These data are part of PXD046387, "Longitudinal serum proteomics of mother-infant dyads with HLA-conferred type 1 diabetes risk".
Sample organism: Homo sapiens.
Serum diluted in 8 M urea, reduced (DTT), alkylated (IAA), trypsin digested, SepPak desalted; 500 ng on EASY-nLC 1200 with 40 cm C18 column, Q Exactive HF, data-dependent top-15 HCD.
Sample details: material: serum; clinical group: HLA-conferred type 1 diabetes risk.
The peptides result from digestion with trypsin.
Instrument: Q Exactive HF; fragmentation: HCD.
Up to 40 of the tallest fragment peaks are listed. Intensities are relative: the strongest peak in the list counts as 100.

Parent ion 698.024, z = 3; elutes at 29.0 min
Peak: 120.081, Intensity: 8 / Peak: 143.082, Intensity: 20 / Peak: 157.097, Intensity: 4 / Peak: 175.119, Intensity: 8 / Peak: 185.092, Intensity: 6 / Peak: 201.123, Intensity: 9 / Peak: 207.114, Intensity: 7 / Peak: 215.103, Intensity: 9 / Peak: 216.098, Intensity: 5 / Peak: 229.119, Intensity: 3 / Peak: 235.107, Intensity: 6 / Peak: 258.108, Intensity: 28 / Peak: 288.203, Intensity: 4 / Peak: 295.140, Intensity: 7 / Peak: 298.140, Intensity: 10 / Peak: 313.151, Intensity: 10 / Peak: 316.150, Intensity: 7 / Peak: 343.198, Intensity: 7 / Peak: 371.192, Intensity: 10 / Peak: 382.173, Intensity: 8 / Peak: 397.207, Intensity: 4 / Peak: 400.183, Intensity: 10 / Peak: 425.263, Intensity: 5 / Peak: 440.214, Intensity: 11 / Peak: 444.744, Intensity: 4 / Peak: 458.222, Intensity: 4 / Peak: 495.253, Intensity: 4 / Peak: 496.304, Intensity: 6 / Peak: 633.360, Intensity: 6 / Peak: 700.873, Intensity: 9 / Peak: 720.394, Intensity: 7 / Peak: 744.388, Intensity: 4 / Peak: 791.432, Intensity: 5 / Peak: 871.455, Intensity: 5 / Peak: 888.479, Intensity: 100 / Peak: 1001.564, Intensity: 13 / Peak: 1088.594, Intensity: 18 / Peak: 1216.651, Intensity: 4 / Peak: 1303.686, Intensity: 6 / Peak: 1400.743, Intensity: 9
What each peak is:
* 888.48 = y8
* 258.11 = b2
* 143.08 = b1
* 1088.59 = y10
* 1001.56 = y9
* 440.21 = b4-H2O
* 298.14 = int DLS-H2O
* 313.15 = int PSQ
* 400.18 = int SPSQ
* 371.19 = b3
* 201.12 = int LS
* 1400.74 = y13
* 700.87 = y13++
* 175.12 = y1
* 120.08 = immonium F
* 343.20 = a3
* 720.39 = y6
* 207.11 = int SF-CO
* 316.15 = int DLS
* 295.14 = int PSQ-H2O
* 185.09 = int SP
* 1303.69 = y12
* 496.30 = y4
* 633.36 = y5
* 235.11 = int SF
* 871.46 = y8-NH3
* 425.26 = y3
* 791.43 = y7
* 216.10 = int SQ
* 458.22 = b4
* 444.74 = y8++
* 1216.65 = y11
* 744.39 = y14++
* 288.20 = y2
* 157.10 = int SP-CO
* 229.12 = int DL
Leading candidate: (+43.01)-VDLSFSPSQSLPASHAHLR
Reliability: probable
PTMs: carbamylation on the N-terminus
Molecular formula: C91H142N28O29
Calculated mass: 2091.0498 Da
Bonds covered: 18 of 18
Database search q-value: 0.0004
Protein match: Alpha-2-macroglobulin (A2M, P01023)
Residues: 568-586
Species: Homo sapiens
Precursor neutral mass: 2091.050 Da